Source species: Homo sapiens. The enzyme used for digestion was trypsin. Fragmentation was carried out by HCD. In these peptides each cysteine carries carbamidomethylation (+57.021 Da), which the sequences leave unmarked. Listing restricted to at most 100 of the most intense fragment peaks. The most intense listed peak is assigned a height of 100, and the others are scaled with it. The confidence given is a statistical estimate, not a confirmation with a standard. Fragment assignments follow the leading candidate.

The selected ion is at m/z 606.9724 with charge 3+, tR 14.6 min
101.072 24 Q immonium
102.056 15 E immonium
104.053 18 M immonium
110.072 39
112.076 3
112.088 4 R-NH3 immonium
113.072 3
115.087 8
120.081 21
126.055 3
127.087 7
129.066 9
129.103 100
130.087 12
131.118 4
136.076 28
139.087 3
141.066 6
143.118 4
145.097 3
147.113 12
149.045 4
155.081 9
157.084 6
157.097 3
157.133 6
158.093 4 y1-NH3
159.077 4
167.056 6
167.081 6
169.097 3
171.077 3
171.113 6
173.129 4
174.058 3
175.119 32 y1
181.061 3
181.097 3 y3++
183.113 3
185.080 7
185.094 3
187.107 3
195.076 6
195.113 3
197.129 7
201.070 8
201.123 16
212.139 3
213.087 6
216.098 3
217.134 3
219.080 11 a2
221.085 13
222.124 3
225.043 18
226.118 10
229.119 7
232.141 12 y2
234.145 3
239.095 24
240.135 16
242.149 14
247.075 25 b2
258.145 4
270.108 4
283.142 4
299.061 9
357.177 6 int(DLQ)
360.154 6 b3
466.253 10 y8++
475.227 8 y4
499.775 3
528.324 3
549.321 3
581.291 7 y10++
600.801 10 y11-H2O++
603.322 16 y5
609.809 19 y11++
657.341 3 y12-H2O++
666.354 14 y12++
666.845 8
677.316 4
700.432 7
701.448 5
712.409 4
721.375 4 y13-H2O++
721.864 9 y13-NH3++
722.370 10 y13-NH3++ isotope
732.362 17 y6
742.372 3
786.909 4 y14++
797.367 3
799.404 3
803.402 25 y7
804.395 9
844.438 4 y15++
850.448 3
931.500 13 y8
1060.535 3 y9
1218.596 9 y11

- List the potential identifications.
  - MDLQIGTEKAEKNEGR [99%]

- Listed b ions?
  b2 and b3.

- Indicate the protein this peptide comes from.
  Zinc finger protein 638 (ZNF638, Q14966), residues 1322 to 1337.